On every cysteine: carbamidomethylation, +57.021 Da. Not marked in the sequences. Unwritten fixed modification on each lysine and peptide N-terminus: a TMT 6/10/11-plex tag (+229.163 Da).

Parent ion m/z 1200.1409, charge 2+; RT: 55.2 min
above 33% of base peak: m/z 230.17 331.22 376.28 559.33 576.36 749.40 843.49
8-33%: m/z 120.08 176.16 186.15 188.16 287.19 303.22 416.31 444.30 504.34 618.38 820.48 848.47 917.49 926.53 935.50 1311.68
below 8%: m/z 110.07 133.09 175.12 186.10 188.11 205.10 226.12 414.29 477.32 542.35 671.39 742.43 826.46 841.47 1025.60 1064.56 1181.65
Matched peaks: 376.28 is y1, 504.34 is y2, 618.38 is y3, 843.49 is y5, 331.22 is b1, 444.30 is b2, 559.33 is b3, 749.40 is b4, 848.47 is b5, 935.50 is b6, 1181.65 is b8, 826.46 is y5-NH3, 926.53 is y6-CH4SO, 1025.60 is y7-CH4SO, 917.49 is b6-H2O, 1064.56 is b7-H2O, 303.22 is a1, 416.31 is a2, 820.48 is a5, 226.12 is internal PQ, 120.08 is Imm-F, 230.17 is intact tag
Matches:
#1 TIDW[Trp->Kynurenin]VSFVEVM[Oxidation]PQNQK - 0.90
PTMs: oxidation to kynurenine on W4 and oxidation on M11
Mass error: +2.7 ppm
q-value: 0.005
Source protein: ATP synthase peripheral stalk subunit d, mitochondrial (Atp5pd, Q9DCX2)
Position in protein: 10-25
Taxon: Mus musculus

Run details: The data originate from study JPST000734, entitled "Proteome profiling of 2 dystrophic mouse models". The biological material was derived from Mus musculus. enzyme=trypsin. The instrument in this experiment was Q Exactive; ions were fragmented by HCD.